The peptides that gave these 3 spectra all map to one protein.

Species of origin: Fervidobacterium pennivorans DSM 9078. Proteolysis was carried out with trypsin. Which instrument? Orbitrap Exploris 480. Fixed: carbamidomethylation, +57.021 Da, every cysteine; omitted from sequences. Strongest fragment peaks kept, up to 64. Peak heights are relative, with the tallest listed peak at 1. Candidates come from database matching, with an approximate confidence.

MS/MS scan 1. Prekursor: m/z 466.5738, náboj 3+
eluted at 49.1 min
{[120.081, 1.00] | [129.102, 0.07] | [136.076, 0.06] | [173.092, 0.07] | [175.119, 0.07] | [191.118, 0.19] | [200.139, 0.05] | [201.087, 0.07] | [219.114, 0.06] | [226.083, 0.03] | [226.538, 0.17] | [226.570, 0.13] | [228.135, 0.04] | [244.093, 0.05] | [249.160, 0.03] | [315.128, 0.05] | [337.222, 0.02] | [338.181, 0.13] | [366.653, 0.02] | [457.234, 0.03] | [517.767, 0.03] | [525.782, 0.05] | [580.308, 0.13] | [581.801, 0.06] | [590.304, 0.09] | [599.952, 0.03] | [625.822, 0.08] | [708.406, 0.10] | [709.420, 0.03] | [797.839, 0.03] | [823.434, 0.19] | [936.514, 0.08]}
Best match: FAENLDKLEYR
Estimated confidence: 99%
Peak assignments:
mz,ion
120.081,imm(F)
191.118,a2
823.434,y6
580.308,y4
338.181,y2
708.406,y5
590.304,y9++
936.514,y7
625.822,y10++
201.087,AE internal
173.092,AE-CO internal
175.119,y1
219.114,b2
136.076,imm(Y)
525.782,y8++
244.093,EN internal
315.128,AEN internal
200.139,NL-CO internal
228.135,NL internal
226.083,EN-H2O internal

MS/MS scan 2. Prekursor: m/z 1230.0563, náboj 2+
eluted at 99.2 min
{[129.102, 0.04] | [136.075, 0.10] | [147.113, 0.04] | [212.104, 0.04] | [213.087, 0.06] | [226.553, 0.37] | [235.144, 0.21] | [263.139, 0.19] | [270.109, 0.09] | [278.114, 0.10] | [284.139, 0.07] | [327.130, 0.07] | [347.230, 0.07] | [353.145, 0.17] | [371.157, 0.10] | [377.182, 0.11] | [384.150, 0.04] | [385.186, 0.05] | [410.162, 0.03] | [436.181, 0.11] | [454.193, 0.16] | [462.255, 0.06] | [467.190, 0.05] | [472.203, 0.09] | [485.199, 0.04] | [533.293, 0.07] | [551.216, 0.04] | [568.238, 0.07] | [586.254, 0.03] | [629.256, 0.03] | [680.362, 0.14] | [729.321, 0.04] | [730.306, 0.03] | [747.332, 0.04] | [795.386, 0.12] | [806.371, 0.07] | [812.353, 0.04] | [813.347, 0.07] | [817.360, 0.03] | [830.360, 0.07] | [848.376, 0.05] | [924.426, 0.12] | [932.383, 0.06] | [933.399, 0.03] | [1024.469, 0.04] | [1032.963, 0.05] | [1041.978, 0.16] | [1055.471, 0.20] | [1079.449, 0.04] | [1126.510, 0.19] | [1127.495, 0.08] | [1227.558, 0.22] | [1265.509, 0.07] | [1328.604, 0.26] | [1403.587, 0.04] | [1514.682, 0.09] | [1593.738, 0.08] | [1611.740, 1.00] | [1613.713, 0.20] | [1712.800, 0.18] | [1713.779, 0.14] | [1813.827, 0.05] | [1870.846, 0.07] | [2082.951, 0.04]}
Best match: VYNPDGTTPWTTAMEDFADSLK
Estimated confidence: 99%
Peak assignments:
mz,ion
1611.740,y14
1328.604,y12
1227.558,y11
235.144,a2
1055.471,y9
263.139,b2
1126.510,y10
1712.800,y15
1041.978,y19++
680.362,y6
924.426,y8
795.386,y7
377.182,b3
136.075,imm(Y)
371.157,PDGT internal
278.114,YN internal
472.203,PDGTT internal
270.109,PDG internal
1514.682,y13
1593.738,y14-H2O
347.230,y3
830.360,b8-H2O
806.371,y14++
533.293,y5
284.139,PW internal
327.130,NPD internal
1870.846,y17
213.087,PD internal
462.255,y4
848.376,b8
1813.827,y16
1032.963,y19-H2O++
385.186,TPW internal
2082.951,y19
129.102,y1-H2O
212.104,NP internal
147.113,y1
729.321,b7-H2O
747.332,b7
384.150,NPDG internal
730.306,b7-NH3
629.256,b6-NH3

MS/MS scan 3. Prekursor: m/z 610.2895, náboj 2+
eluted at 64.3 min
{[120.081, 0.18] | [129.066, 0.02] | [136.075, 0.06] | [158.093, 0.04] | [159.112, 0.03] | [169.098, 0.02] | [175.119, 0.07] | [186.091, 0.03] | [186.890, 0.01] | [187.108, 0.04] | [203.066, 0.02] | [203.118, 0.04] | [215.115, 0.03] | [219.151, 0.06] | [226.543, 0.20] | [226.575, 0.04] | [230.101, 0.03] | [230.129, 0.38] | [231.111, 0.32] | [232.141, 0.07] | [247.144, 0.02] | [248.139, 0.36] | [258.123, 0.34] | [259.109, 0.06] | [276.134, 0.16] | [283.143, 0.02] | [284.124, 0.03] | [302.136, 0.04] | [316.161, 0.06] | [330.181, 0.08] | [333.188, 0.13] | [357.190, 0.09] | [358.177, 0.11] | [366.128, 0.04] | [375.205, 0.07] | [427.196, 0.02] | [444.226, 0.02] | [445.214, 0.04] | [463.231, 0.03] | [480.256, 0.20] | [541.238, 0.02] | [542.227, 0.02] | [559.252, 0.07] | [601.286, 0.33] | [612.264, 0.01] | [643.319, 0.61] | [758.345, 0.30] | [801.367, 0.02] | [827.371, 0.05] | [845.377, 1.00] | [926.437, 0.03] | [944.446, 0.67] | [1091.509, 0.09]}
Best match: QFVSDYFTGR
Estimated confidence: 99%
Peak assignments:
mz,ion
845.377,y7
944.446,y8
643.319,y5
248.139,a2
258.123,b2-H2O
601.286,parent-H2O++
758.345,y6
480.256,y4
120.081,imm(F)
276.134,b2
333.188,y3
358.177,b3-NH3
1091.509,y9
357.190,b3-H2O
175.119,y1
559.252,b5-H2O
375.205,b3
232.141,y2
259.109,b2-NH3
136.075,imm(Y)
219.151,FV-CO internal
316.161,y3-NH3
827.371,y7-H2O
366.128,SDY internal
187.108,VS internal
302.136,VSD internal
158.093,y1-NH3
926.437,y8-H2O
215.115,y2-NH3
284.124,VSD-H2O internal
463.231,y4-NH3
159.112,VS-CO internal
203.066,SD internal
444.226,b4-H2O
247.144,FV internal
169.098,VS-H2O internal

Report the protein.
Uncharacterized protein (Ferpe_1924, H9UEN0).

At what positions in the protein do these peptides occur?
QFVSDYFTGR (107-116), VYNPDGTTPWTTAMEDFADSLK (117-138), FAENLDKLEYR (249-259).

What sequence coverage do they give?
43 of 445 residues, which is 10%.